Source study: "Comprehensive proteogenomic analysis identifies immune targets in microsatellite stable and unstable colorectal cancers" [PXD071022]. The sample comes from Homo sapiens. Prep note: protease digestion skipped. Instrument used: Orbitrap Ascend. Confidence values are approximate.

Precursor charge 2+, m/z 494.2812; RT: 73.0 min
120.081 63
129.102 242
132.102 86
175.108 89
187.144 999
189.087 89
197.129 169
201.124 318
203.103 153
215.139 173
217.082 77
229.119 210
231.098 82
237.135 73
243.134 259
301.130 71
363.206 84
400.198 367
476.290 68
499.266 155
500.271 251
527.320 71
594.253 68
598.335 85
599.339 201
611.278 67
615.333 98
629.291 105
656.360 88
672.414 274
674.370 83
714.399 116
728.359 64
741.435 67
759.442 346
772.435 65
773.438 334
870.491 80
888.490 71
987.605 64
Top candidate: VESPVICKI - very strong
Elemental formula: C44H78N10O13S
Theoretical neutral mass: 986.5471 Da
Precursor mass error: +0.8 ppm
Protein: Endoplasmic reticulum lectin 1 (ERLEC1, Q96DZ1)
Position in protein: 461-469
Protein's organism: Homo sapiens
Peaks accounted for: 132.102 -> y1+; 201.124 -> a2+; 229.119 -> b2+; 363.206 -> y3+; 476.290 -> y4+; 672.414 -> y6+; 728.359 -> b7+; 741.435 -> y7-H2O+; 759.442 -> y7+; 888.490 -> y8+